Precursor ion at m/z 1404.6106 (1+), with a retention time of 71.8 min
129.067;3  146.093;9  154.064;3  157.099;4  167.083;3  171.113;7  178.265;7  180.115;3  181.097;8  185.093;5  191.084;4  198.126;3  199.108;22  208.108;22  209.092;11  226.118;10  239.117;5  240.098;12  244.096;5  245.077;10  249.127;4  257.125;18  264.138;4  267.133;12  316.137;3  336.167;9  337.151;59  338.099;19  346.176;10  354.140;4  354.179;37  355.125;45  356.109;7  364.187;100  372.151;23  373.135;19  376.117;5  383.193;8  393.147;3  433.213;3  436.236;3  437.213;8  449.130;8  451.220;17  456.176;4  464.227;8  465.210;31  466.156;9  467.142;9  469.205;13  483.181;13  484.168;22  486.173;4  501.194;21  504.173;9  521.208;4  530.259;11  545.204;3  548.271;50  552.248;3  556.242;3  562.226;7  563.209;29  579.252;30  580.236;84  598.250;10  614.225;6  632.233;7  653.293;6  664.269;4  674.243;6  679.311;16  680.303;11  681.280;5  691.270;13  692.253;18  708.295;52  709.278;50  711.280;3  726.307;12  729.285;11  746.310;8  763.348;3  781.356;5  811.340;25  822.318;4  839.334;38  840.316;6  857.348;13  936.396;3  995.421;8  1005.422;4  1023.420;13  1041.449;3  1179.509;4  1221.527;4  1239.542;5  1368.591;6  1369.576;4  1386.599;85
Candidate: QPQQDEMPSPTF
Assignment confidence: almost certain, 99%
Mods: none
Molecular formula: C60H89N15O22S
Precursor mass error: +0.4 ppm
Matched intensity: 50%
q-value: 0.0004
Taxon: Homo sapiens
Residues the ladder does not order: Q1-P2, Q4-E6
Fragment annotation: 267.133 y2; 364.187 y3; 451.220 y4; 548.271 y5; 679.311 y6; 1179.509 y10; 226.118 b2; 354.179 b3; 726.307 b6; 857.348 b7; 1041.449 b9; 1239.542 b11; 346.176 y3-H2O; 708.295 b6-H2O; 709.278 b6-NH3; 839.334 b7-H2O; 840.316 b7-NH3; 936.396 b8-H2O; 1023.420 b9-H2O; 1221.527 b11-H2O; 198.126 a2; 1386.599 precursor-H2O; 355.125 internal-QDE-H2O; 372.151 internal-QQD; 373.135 internal-QDE; 376.117 internal-DEM; 383.193 internal-PSPT; 469.205 internal-PQQD; 501.194 internal-QQDE; 504.173 internal-QDEM; 598.250 internal-PQQDE; 729.285 internal-PQQDEM

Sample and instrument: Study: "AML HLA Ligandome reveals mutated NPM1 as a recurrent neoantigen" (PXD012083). Biological source: Homo sapiens. Conditions of this sample: clinical group: acute myeloid leukemia; extract: HLA-bound peptides (immunoprecipitation). The peptides under study were measured in the absence of a protease digestion step. Peptides were fragmented with HCD.